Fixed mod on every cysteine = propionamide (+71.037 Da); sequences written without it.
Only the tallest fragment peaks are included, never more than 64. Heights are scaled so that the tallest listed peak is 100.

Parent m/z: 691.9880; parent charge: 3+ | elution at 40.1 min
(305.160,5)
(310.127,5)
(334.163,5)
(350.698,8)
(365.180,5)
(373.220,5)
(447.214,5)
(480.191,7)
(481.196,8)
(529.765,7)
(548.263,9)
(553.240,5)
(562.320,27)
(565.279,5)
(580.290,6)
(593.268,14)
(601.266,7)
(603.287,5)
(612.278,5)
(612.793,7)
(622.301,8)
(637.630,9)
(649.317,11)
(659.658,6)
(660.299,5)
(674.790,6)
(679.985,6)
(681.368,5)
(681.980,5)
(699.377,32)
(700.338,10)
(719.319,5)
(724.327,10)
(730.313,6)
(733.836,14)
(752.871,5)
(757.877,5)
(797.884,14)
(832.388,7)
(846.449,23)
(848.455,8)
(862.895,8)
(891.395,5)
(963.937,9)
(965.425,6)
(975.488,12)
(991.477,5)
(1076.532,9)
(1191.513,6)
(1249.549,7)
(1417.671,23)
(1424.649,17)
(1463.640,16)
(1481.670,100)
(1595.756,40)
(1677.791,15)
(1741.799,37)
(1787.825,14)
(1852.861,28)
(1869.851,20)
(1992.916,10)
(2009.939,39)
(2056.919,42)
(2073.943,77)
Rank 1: FGQM(+15.99)LGSNM(+15.99)TEFHSQISK 99%
Mods: oxidation on M4 and oxidation on M9 | Calculated mass: 2072.9296 Da | Precursor mass error: +6.1 ppm | Explained intensity: 56% | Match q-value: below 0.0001 | Species: Homo sapiens | Order taken from the database: S7-M9, S14-K18
Annotated peaks: [(305.160, "a3"), (480.191, "b4"), (529.765, "y9-H2O²⁺"), (562.320, "y5"), (565.279, "a5"), (593.268, "b5"), (603.287, "y10-H2O²⁺"), (660.299, "y11-H2O²⁺"), (681.368, "y6-H2O"), (699.377, "y6"), (719.319, "b7-H2O"), (797.884, "y14²⁺"), (846.449, "y7"), (862.895, "y15-NH3²⁺"), (963.937, "y17²⁺"), (975.488, "y8"), (1076.532, "y9"), (1417.671, "y13-CH4SO"), (1424.649, "y12"), (1463.640, "y13-H2O"), (1481.670, "y13"), (1677.791, "y15-CH4SO"), (1741.799, "y15"), (1869.851, "y16"), (2073.943, "precursor")]

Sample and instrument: Sample species: Homo sapiens. Sample conditions: material: cerebral cortex; clinical group: chronic traumatic encephalopathy; extract: sarkosyl-insoluble fraction. Peptides were produced with trypsin as the protease. Note that the instrument was timsTOF Pro.